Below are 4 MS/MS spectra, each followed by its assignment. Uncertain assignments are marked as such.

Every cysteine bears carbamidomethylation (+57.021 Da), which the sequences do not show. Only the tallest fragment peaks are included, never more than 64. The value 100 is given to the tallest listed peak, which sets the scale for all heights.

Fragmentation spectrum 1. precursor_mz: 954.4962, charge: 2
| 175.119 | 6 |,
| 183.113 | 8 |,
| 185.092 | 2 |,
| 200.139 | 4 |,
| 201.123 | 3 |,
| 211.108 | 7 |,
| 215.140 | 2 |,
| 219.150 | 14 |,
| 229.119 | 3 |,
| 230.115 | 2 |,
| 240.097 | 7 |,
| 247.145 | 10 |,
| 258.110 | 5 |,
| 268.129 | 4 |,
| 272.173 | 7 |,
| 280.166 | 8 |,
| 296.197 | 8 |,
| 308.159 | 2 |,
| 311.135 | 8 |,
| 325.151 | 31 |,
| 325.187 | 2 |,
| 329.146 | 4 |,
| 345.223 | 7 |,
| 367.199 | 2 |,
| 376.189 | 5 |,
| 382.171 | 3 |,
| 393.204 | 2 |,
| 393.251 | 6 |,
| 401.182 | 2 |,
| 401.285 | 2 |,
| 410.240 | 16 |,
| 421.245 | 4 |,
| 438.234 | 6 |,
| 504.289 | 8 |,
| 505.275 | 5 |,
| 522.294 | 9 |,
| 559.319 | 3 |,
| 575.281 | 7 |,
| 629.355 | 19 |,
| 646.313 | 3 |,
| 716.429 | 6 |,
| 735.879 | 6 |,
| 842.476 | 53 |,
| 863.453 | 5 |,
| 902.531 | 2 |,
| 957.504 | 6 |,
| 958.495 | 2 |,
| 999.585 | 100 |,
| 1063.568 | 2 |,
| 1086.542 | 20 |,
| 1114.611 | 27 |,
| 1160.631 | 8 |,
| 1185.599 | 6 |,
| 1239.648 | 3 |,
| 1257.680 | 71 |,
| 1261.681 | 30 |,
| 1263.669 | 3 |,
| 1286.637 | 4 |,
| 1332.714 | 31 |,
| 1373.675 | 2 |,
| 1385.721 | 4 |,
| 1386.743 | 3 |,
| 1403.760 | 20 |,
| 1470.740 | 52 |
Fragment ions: 175.12 y1 | 401.29 y3 | 716.43 y6 | 902.53 y8 | 999.59 y9 | 1114.61 y10 | 1261.68 y11 | 1332.71 y12 | 1403.76 y13 | 247.15 b2 | 376.19 b3 | 575.28 b5 | 646.31 b6 | 1386.74 y13-NH3 | 219.15 a2 | 311.14 int(EQA-H2O) | 329.15 int(EQA)
Peptide: FVEQAAFDPSVSEVLLR isolated at M+1, 45%; alternatively (-17.03)-QVNIPSTVEDPSVVDVAR, 40%

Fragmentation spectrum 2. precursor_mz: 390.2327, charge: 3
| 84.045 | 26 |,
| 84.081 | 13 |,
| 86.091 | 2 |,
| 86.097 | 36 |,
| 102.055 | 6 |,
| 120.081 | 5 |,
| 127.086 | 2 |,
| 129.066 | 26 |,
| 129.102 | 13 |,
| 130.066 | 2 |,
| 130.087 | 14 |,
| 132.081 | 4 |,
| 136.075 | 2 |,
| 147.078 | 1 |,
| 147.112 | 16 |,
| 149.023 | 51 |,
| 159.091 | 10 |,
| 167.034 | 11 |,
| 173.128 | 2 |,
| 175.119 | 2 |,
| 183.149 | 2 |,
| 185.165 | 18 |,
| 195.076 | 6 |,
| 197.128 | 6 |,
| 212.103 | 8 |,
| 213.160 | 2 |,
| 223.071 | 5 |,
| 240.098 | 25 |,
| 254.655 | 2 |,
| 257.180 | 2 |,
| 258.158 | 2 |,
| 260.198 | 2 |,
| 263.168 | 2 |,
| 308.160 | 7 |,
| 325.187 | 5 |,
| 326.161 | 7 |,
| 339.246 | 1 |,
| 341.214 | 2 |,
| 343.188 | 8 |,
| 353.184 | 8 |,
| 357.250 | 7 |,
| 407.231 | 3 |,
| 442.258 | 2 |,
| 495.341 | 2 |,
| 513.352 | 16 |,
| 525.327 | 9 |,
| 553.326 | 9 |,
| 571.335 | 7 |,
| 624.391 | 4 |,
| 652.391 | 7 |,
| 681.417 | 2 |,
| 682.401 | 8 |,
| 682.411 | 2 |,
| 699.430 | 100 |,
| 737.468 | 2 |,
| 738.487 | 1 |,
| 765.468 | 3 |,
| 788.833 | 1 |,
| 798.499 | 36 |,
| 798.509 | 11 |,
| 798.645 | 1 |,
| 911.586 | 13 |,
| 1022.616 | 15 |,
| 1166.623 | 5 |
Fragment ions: 147.11 y1 | 260.20 y2 | 357.25 y3 | 513.35 y4 | 257.18 y4++ | 699.43 y5 | 798.50 y6 | 911.59 y7 | 129.10 y1-H2O | 130.09 y1-NH3 | 495.34 y4-H2O | 682.40 y5-NH3 | 1022.62 y8-NH3 | 240.10 b2-H2O | 353.18 b3-H2O | 102.06 a1 | 185.17 int(LV-CO) | 213.16 int(LV) | 343.19 int(WR) | 442.26 int(VWR) | 553.33 int(WRPI) | 84.05 imm(E-H2O) | 84.08 imm(K-NH3) | 86.10 imm(L/I) | 159.09 imm(W)
Peptide: EQLVWRPIK, 99%

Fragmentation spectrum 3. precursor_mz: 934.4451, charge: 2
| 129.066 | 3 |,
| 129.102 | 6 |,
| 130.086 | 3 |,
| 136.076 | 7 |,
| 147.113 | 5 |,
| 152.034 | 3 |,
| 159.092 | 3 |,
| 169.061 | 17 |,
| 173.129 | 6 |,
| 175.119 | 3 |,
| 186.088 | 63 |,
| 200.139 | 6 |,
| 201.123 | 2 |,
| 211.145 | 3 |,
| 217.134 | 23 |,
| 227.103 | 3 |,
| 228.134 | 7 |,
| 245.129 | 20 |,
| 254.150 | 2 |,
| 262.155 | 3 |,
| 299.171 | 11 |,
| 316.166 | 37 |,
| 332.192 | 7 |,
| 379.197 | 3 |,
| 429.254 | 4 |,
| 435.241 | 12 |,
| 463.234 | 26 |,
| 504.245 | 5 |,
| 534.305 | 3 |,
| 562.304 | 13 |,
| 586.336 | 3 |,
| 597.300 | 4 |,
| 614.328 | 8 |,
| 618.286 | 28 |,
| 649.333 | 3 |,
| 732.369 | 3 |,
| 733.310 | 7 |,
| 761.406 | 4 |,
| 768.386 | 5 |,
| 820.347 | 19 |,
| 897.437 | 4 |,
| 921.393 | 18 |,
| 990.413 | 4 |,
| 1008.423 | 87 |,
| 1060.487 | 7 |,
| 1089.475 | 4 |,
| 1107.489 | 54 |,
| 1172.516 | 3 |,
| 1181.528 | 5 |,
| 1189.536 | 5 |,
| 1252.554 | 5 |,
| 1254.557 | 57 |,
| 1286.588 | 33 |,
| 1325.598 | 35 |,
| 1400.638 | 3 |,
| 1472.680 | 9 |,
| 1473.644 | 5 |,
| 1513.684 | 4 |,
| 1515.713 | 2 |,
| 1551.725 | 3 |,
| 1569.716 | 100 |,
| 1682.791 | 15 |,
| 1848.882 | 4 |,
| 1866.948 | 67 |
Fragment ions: 147.11 y1 | 332.19 y3 | 504.25 y5 | 618.29 y7 | 733.31 y8 | 820.35 y9 | 921.39 y10 | 1008.42 y11 | 1107.49 y12 | 1254.56 y13 | 1325.60 y14 | 1472.68 y15 | 1569.72 y16 | 1682.79 y17 | 186.09 b2 | 299.17 b3 | 614.33 b6 | 761.41 b7 | 129.10 y1-H2O | 130.09 y1-NH3 | 200.14 y2-H2O | 201.12 y2-NH3 | 990.41 y11-H2O | 1089.48 y12-H2O | 1551.73 y16-H2O | 169.06 b2-NH3 | 379.20 b4-NH3 | 597.30 b6-NH3 | 586.34 a6 | 211.15 int(LP) | 217.13 int(PF-CO) | 245.13 int(PF) | 316.17 int(PFA) | 463.23 int(PFAF) | 562.30 int(PFAFV) | 649.33 int(PFAFVS)
Peptide: GQLPFAFVSTSDGGGDNAK, 99%

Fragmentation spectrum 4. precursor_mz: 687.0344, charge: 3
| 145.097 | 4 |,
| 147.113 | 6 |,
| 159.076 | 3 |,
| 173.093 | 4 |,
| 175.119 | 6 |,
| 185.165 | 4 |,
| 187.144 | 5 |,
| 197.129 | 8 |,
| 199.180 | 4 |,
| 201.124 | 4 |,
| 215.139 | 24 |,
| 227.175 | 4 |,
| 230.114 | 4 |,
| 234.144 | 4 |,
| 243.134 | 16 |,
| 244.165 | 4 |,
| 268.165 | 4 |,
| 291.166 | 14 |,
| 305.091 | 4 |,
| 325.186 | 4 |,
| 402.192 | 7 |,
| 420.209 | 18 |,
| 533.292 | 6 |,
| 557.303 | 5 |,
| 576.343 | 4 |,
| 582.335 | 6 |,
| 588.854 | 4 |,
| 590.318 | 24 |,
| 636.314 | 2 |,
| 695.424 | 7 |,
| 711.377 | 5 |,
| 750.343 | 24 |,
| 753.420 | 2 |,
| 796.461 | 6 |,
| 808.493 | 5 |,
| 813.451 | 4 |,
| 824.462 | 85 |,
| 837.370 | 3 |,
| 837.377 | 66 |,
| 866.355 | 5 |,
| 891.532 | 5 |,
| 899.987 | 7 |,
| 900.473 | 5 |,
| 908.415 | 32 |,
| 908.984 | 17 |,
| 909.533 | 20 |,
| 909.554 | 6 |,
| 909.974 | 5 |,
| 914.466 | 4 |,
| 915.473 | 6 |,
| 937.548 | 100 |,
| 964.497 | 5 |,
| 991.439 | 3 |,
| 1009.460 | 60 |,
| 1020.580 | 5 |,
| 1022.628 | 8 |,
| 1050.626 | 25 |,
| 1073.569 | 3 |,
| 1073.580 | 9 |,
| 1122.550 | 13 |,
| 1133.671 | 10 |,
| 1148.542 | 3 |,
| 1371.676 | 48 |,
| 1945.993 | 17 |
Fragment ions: 147.11 y1 | 234.14 y2 | 291.17 y3 | 420.21 y4 | 533.29 y5 | 590.32 y6 | 750.34 y7 | 837.38 y8 | 908.42 y9 | 1009.46 y10 | 1122.55 y11 | 908.98 y18++ | 1945.99 y19 | 243.13 b2 | 557.30 b5 | 753.42 b7 | 824.46 b8 | 937.55 b9 | 1050.63 b10 | 576.34 b11++ | 899.99 y18-H2O++ | 900.47 y18-NH3++ | 964.50 y19-H2O++ | 1133.67 b11-H2O | 215.14 a2 | 909.55 a9 | 1022.63 a10 | 145.10 int(TA-CO) | 159.08 int(AS) | 173.09 int(TA) | 197.13 int(PV) | 199.18 int(IL-CO) | 227.18 int(IL) | 268.17 int(PVA) | 305.09 int(SCG)
Peptide: IEASRPVAILTASCGIEGSK, 99%

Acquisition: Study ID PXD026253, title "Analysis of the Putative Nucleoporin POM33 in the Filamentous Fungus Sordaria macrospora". The sample is from Sordaria macrospora. The study asks which proteins interact with the putative nucleoporin POM33 in Sordaria macrospora, and whether it anchors the STRIPAK complex. TagRFP-T pulldowns from a POM33-TagRFP-T complemented deletion strain were compared with a free TagRFP-T control strain, with three biological replicates in two independent experiments, followed by label-free quantification. Protein cleavage by trypsin. Acquired on Q Exactive HF. Charge deconvolution was applied to those fragments whose charge was readable.